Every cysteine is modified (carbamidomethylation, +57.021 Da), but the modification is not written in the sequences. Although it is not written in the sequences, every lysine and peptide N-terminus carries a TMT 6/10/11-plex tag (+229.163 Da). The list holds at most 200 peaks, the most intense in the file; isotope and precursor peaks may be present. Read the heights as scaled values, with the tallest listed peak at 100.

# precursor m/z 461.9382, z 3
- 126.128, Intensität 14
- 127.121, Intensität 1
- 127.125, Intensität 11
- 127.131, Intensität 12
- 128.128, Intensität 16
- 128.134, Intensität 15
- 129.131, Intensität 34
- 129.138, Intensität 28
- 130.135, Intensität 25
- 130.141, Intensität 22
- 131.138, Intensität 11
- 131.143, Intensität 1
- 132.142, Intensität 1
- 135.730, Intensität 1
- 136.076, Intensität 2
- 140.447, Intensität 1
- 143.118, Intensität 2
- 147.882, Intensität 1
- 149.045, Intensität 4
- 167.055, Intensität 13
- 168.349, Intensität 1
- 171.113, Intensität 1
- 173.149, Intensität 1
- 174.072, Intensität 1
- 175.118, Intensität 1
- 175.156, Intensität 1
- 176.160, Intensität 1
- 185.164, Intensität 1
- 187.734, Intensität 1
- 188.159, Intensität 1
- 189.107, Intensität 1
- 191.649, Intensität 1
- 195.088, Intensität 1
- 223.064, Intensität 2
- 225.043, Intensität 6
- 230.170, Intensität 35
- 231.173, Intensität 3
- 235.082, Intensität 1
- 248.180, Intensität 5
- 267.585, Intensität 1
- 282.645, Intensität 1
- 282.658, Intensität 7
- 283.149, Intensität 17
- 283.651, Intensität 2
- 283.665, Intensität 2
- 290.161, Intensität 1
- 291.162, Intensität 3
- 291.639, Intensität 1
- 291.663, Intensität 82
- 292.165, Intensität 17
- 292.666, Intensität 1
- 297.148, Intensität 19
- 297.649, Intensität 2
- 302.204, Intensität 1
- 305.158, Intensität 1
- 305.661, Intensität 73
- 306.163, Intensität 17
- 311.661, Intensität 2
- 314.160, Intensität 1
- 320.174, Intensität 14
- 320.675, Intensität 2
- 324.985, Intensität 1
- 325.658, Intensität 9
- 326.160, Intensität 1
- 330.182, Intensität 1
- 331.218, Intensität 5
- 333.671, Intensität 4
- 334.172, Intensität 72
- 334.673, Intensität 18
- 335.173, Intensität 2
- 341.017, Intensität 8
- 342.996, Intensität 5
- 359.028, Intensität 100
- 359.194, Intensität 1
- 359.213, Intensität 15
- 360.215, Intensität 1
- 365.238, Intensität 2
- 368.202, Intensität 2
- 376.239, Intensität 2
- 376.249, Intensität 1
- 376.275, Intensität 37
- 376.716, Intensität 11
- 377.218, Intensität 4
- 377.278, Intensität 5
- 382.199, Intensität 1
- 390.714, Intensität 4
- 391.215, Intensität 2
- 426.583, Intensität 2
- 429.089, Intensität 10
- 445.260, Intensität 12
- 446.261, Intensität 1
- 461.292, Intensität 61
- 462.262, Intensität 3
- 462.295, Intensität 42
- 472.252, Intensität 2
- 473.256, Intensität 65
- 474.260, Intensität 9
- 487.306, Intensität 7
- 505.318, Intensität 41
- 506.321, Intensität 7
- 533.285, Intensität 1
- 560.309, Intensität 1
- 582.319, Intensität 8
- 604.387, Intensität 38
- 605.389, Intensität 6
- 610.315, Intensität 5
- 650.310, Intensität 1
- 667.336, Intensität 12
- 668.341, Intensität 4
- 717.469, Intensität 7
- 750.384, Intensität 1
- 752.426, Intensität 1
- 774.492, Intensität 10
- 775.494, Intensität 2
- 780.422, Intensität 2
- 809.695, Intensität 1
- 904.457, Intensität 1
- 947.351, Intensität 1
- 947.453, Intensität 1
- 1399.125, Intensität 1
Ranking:
1) ENHGLVEK, 0.99
Modified residues: only the fixed ones; Molecular formula: C55[13C]8H104N14[15N]2O18; Calculated mass: 1382.7924 Da; Error: +0.3 ppm; Intensity explained: 62%; Species: Homo sapiens; Order taken from the database: none
Explained peaks: y1 376.275, y2 505.318, y3 604.387, y4 717.469, y5 774.492, b1 359.213, b2 473.256, b3 610.315, b3^2 305.661, b4 667.336, b4^2 334.172, b5 780.422, b5^2 390.714, y2-H2O 487.306, b3-NH3^2 297.148, b4-NH3 650.310, b4-NH3^2 325.658, b5-NH3^2 382.199, a1 331.218, a2 445.260, a3 582.319, a5 752.426, GL-CO internal 143.118, GL internal 171.113, HG internal 195.088, whole tag 230.170, reporter 126.128, reporter 127.121, reporter 127.125, reporter 127.131, reporter 128.128, reporter 128.134, reporter 129.131, reporter 129.138, reporter 130.135, reporter 130.141, reporter 131.138, reporter 131.143, reporter M+1 132.142, whole tag M+1 231.173, b3-NH3^2 M+1 297.649, b3^2 M+1 306.163, b4-NH3^2 M+1 326.160, b4^2 M+1 334.673, b4^2 M+2 335.173, b1 M+1 360.215, y1 M+1 377.278, b5^2 M+1 391.215, a2 M+1 446.261, b2 M+1 474.260, y2 M+1 506.321, y3 M+1 605.389, b4 M+1 668.341, y5 M+1 775.494

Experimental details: The specimen is from Homo sapiens. Conditions of this sample: material: lung tissue; clinical group: never-smoker lung adenocarcinoma without EGFR or ALK alteration; extract: tryptic peptides, high-pH reversed-phase fraction, global proteome; fraction: 4. Digested with trypsin. Instrument used: Q Exactive. Fragmentation used: HCD.